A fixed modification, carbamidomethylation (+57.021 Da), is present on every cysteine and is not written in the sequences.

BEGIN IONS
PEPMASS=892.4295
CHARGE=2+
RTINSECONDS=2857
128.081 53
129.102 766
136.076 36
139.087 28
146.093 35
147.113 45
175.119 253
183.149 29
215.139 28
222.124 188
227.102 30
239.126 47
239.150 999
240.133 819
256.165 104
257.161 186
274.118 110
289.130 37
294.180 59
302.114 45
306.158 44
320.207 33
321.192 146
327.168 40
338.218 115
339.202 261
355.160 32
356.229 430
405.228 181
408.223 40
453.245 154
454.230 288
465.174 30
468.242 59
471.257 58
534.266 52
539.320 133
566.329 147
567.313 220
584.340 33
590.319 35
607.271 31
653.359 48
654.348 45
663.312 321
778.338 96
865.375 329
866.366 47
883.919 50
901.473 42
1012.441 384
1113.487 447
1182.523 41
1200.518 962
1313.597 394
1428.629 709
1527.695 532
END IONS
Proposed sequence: QKVDLSTFSDEEVMR (confidence 0.99)
Molecular formula: C75H122N20O28S
Calculated mass: 1782.8458 Da
Error: -0.8 ppm
Share of listed intensity explained: 79%
Bond coverage: 13 of 14
Observed mass: 1782.844 Da
Order not shown by the fragments: Q1-K2
Assignments:
mz,ion
175.119,y1
306.158,y2
405.228,y3
534.266,y4
663.312,y5
778.338,y6
865.375,y7
1012.441,y8
1113.487,y9
1200.518,y10
1313.597,y11
1428.629,y12
1527.695,y13
257.161,b2
356.229,b3
471.257,b4
584.340,b5
289.130,y2-NH3
239.150,b2-H2O
240.133,b2-NH3
338.218,b3-H2O
339.202,b3-NH3
453.245,b4-H2O
454.230,b4-NH3
566.329,b5-H2O
567.313,b5-NH3
653.359,b6-H2O
654.348,b6-NH3
901.473,b8-H2O
883.919,precursor-NH3²⁺

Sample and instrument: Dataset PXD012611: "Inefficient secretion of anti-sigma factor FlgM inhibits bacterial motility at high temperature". The analysed material came from Escherichia coli. The study compares the proteome and transcriptome of Escherichia coli grown at 37°C and at febrile 42°C to explain why motility drops at high temperature. Proteomes were measured by data-independent acquisition, with a project-specific spectral library built from a pooled peptide sample split into high-pH fractions. Sample details: run type: fraction series; material: cells; pool: peptides of all growth temperatures (37°C and 42°C); extract: high pH reversed-phase peptide fraction. Enzyme: trypsin. Acquired on Q Exactive.